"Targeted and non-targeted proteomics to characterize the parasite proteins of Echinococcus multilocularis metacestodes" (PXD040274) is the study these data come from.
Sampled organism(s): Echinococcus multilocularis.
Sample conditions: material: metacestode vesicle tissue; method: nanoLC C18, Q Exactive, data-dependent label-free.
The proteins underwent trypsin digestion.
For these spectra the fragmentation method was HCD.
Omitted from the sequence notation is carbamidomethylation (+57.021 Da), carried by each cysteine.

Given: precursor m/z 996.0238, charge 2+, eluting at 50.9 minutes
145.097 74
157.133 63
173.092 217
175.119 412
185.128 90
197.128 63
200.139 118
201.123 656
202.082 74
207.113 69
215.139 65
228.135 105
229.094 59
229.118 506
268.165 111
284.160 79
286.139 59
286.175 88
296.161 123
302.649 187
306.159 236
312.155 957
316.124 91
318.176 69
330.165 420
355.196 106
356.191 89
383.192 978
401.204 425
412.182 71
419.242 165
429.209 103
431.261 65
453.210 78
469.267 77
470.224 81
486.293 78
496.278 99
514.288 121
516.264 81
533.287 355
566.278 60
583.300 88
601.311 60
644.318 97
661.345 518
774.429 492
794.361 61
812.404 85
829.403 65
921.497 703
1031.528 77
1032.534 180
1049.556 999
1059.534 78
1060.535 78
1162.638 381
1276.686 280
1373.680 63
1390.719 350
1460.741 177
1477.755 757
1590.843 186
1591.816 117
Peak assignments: [(175.119, "y1"), (306.159, "y2"), (419.242, "y3"), (533.287, "y4"), (661.345, "y5"), (774.429, "y6"), (921.497, "y7"), (1049.556, "y8"), (1162.638, "y9"), (1276.686, "y10"), (1390.719, "y11"), (1477.755, "y12"), (1590.843, "y13"), (229.118, "b2"), (330.165, "b3"), (401.204, "b4"), (514.288, "b5"), (829.403, "b8"), (516.264, "y4-NH3"), (644.318, "y5-NH3"), (1032.534, "y8-NH3"), (1460.741, "y12-NH3"), (312.155, "b3-H2O"), (383.192, "b4-H2O"), (496.278, "b5-H2O"), (201.123, "a2"), (486.293, "a5"), (145.097, "internal TA-CO"), (157.133, "internal AL-CO"), (173.092, "internal TA"), (185.128, "internal AL"), (197.128, "internal LT-H2O"), (200.139, "internal NI-CO"), (202.082, "internal SN"), (215.139, "internal LT"), (228.135, "internal NI"), (229.094, "internal NN"), (268.165, "internal LTA-H2O"), (286.175, "internal LTA"), (316.124, "internal SNN"), (356.191, "internal NIQ"), (429.209, "internal LSNN")]
Peptide: DLTALSNNIQFLQNLMR
Match confidence: high, 99%
Elemental formula: C86H143N25O27S | Source protein: Alpha-1,4 glucan phosphorylase (EmuJ_000501500, A0A068XZS0) | Protein's organism: Echinococcus multilocularis | Order not fixed by the main ion series: D1-L2